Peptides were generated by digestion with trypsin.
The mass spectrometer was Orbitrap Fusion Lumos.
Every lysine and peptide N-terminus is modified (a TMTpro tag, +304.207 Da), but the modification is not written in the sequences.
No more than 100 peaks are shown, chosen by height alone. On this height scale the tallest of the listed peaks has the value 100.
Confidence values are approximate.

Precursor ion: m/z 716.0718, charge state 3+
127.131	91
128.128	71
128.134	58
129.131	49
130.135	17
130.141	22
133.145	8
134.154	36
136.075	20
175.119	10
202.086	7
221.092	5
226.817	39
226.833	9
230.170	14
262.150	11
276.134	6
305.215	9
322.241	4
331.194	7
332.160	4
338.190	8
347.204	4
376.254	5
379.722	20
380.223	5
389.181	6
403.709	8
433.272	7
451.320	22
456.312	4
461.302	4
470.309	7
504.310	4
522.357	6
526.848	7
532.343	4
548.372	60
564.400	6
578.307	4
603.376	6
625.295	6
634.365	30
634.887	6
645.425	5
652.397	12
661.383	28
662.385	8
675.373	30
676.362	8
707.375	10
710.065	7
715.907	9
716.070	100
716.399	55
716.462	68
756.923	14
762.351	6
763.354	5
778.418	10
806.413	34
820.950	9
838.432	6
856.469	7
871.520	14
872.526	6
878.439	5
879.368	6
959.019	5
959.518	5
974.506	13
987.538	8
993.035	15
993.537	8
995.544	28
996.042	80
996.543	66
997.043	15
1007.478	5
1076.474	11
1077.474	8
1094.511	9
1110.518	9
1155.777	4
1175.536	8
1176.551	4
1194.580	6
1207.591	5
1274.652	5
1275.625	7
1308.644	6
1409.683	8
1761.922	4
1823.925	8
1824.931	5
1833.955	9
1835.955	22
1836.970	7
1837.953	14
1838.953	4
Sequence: KTTLSEEDQALFR
Probability: 99%
Close rivals: none in contention
Modified residues: only the fixed ones
Elemental formula: C82[13C]14H158N20[15N]4O30
Calculated monoisotopic mass: 2145.1927 Da
Bond coverage: 10 of 12
Neutral mass: 2145.194 Da
Residues the ladder does not order: E7-D8, L11-F12
Annotated peaks: 127.131 reporter ion | 128.128 reporter ion | 128.134 reporter ion | 129.131 reporter ion | 130.135 reporter ion | 130.141 reporter ion | 133.145 reporter ion | 134.154 reporter ion | 175.119 y1 | 305.215 tag ion | 461.302 b3-H2O²⁺ | 470.309 b3²⁺ | 526.848 b4²⁺ | 634.365 y5 | 634.887 b6²⁺ | 710.065 precursor-H2O³⁺ | 716.070 precursor³⁺ | 716.399 precursor³⁺+i | 756.923 b8²⁺ | 820.950 b9²⁺ | 856.469 b10²⁺ | 878.439 y7 | 1007.478 y8 | 1094.511 y9 | 1207.591 y10 | 1308.644 y11 | 1409.683 y12